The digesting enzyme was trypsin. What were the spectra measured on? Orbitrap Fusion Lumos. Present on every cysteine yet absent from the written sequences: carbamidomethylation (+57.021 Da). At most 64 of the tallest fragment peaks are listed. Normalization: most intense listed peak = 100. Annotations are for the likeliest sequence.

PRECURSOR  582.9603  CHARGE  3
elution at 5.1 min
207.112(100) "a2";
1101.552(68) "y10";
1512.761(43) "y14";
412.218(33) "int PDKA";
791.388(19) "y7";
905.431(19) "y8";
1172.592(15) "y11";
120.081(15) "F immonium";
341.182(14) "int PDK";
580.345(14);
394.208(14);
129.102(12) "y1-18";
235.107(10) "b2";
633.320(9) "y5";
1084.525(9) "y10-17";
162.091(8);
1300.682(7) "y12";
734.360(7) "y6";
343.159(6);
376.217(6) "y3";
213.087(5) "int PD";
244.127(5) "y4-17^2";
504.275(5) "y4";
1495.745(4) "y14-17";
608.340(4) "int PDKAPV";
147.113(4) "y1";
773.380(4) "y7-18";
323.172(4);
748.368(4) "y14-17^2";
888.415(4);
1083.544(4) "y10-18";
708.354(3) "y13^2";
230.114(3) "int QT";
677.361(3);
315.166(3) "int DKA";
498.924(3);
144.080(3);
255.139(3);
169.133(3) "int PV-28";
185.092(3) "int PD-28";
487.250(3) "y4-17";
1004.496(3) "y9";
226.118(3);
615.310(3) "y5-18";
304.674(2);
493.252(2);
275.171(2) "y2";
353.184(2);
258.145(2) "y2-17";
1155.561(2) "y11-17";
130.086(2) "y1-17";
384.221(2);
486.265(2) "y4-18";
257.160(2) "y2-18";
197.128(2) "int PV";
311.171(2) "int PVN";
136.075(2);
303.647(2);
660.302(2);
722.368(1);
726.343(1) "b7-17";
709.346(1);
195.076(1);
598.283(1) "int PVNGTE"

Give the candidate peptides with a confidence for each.
* SFPDKAPVNGTEQTQK (99%)

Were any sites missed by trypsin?
1 missed, following K5.

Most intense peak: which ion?
The peak at m/z 207.112 is a2: the first 2 residues (SF), charge 1+, minus CO.

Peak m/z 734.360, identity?
The m/z 734.360 peak is y6, meaning the last 6 residues (TEQTQK), charge 1+.

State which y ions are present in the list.
y1, y2, y3, y4, y5, y6, y7, y8, y9, y10, y11, y12, y13 and y14.